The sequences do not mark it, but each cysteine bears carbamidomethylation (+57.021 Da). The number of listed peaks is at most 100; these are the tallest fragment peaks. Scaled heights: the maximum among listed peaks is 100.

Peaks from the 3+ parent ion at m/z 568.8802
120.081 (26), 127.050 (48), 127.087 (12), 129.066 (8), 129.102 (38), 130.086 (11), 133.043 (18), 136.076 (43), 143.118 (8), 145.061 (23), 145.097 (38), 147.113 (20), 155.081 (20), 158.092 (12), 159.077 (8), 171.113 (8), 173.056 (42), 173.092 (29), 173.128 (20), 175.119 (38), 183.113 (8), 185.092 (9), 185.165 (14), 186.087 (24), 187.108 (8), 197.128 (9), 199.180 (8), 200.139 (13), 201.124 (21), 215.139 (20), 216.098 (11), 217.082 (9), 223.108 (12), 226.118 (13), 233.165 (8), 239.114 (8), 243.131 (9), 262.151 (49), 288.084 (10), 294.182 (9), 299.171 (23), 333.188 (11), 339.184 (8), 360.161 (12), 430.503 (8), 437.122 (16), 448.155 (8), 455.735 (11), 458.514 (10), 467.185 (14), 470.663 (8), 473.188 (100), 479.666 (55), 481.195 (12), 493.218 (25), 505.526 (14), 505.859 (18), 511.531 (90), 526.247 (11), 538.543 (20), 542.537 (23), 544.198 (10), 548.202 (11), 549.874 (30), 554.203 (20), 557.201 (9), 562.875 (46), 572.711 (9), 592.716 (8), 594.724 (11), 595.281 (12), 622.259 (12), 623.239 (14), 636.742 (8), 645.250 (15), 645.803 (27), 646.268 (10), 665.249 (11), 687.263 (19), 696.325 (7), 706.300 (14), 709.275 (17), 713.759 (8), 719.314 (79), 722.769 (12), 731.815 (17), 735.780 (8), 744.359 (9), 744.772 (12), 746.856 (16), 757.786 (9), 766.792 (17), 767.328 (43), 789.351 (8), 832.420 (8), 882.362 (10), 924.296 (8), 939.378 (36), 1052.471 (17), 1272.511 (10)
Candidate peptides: none found

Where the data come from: Organism(s): Giardia lamblia ATCC 50803. The sample: material: trophozoite cells; medium: TYI-S-33; strain: WB-C6; genotype: parental, metronidazole sensitive. Digest: trypsin. MS2 spectra: HCD, acquired on Q Exactive Plus.